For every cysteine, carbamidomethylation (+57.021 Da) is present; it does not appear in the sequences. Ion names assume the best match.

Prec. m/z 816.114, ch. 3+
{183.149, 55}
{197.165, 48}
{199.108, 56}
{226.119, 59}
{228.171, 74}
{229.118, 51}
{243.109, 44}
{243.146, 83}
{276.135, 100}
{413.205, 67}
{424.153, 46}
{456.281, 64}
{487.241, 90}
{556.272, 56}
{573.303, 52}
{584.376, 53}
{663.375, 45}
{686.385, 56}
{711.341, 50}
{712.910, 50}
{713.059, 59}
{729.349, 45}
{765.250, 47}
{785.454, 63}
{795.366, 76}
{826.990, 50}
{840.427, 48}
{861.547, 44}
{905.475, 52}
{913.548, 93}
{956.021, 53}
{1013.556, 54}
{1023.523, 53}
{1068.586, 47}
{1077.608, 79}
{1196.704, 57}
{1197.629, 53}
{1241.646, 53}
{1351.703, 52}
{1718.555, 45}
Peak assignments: 795.366 [y7], 228.171 [b2 +KV], 456.281 [b4 +ID], 584.376 [b5 +K], 785.454 [b7 +SN], 913.548 [b8 +K], 1196.704 [b11 +PSV], 663.375 [b12 2+ +E], 712.910 [b13 2+ +V], 956.021 [b18 2+], 276.135 [y2-H2O], 1068.586 [b20-NH3 2+], 413.205 [int(PSVE)]
Top candidate: KVIDKSNKPSVEVKVGSDNKQF
Est. probability: 90%
PTMs: none
Elemental formula: C107H180N30O35
Theoretical neutral mass: 2445.3227 Da
Intensity explained: 36%
Protein: Heat shock 70 kDa protein C (hsp-3, P27420)
Position in protein: 124-145
Measured neutral mass: 2445.320 Da
Order not shown by the fragments: K1-V2, I3-D4, S6-N7, P9-V11, K14-V15, G16-D18, N19-F22

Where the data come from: The origin of the sample is Caenorhabditis elegans. Experimental condition: strain: syp-4::ha(ie29); gfp::cosa-1(meIs8); genotype: HA-tagged SYP-4, GFP-tagged COSA-1; material: meiotic nuclei from germline; time: young adult (48 hours after L1); medium: peptone-enriched nematode growth medium with E. coli OP50; treatment: bait: anti-HA antibody (SYP-4::HA); extract: anti-HA immunoprecipitation, in-gel digestion. Proteins were cut into peptides with chymotrypsin.